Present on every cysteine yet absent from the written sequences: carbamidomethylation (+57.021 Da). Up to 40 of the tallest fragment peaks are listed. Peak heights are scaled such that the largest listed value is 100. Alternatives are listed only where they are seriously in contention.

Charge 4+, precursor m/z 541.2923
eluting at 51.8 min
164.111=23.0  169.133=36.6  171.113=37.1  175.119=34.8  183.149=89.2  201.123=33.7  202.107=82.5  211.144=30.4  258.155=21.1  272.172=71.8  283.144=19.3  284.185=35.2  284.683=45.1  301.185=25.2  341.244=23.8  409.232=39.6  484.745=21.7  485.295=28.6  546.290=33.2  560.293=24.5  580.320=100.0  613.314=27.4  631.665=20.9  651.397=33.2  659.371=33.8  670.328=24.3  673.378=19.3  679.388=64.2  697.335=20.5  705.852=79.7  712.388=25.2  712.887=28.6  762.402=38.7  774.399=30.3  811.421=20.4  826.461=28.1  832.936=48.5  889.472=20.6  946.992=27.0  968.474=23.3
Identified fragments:
175.119 → y1 +R
560.293 → y4 +HFT
673.378 → y5 +L
832.936 → y14++
889.472 → y15++ +I
946.992 → y16++ +D
631.665 → y16+++
171.113 → b2 +AV
258.155 → y2-H2O
Best match: AVVDISSRPHADIQLHFTR, probability 90%
Modified residues: none | Precursor error: +0.4 ppm | Bond coverage: 7 of 18 | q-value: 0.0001 | Source protein: Imidazoleglycerol-phosphate dehydratase (IGP-DH, D7FNK5) | Position in protein: 385-403 | Organism: Ectocarpus siliculosus | Measured neutral mass: 2161.140 Da

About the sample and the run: The material is from Ectocarpus siliculosus. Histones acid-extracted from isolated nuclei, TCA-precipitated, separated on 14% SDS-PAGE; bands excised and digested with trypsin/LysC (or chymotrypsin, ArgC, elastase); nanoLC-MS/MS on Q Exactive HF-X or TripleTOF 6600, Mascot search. Conditions of this sample: strain: Ec32; material: histones from isolated nuclei; extract: acid-extracted histones, SDS-PAGE gel band, protease digest. The proteins had been digested by trypsin. The measurements used Q Exactive HF-X as the mass spectrometer and HCD for fragmentation.